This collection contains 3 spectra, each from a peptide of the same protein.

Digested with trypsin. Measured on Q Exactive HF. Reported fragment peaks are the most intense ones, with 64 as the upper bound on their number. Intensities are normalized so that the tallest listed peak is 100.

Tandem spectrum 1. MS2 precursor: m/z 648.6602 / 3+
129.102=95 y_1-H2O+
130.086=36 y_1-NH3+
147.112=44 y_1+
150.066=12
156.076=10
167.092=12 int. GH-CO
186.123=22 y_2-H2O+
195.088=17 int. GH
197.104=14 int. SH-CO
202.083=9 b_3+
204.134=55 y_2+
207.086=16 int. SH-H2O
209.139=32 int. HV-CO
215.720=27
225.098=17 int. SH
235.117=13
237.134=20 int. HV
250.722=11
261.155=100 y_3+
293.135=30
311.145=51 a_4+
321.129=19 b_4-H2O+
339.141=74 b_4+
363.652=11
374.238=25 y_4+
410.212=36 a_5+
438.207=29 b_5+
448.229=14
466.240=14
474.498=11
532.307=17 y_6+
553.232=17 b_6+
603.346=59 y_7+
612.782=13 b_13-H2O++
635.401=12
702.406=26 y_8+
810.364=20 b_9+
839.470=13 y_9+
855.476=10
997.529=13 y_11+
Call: GGSHVDSIGHGTHVAGTIGGK (0.99)

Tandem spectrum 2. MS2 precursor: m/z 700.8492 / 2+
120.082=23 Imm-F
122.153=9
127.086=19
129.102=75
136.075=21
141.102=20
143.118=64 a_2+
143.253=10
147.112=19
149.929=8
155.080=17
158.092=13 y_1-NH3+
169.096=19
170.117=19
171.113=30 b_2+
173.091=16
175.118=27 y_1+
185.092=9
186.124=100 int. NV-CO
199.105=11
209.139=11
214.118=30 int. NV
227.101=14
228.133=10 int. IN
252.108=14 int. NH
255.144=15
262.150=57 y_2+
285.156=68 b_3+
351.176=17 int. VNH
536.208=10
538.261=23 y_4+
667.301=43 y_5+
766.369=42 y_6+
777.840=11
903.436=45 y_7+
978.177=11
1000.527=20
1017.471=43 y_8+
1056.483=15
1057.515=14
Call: GINVNHVEFESR (0.99)

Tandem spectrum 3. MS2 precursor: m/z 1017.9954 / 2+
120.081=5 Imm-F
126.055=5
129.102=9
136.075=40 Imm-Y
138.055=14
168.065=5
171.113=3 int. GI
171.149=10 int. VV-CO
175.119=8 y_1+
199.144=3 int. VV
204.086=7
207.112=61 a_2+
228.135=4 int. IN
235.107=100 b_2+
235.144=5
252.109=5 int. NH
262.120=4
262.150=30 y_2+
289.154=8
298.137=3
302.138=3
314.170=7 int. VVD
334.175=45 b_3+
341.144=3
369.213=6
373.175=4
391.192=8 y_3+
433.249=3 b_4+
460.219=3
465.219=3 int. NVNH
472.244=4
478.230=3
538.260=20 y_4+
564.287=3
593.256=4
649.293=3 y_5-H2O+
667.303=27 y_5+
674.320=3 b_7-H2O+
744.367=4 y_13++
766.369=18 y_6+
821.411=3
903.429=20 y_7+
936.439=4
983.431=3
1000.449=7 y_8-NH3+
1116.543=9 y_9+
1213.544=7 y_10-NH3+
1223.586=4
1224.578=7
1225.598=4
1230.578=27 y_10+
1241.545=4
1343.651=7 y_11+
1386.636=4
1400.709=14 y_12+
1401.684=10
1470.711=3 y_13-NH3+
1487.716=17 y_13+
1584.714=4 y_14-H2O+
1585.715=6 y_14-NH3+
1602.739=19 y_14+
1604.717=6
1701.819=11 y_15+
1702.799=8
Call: AYVVDSGINVNHVEFESR (0.99)

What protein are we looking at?
Alkaline protease 1 (alp1, P28296, Aspergillus fumigatus).

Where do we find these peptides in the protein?
AYVVDSGINVNHVEFESR (158-175), GINVNHVEFESR (164-175), GGSHVDSIGHGTHVAGTIGGK (184-204).

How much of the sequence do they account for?
Covered: 39 of 403 residues = 10%.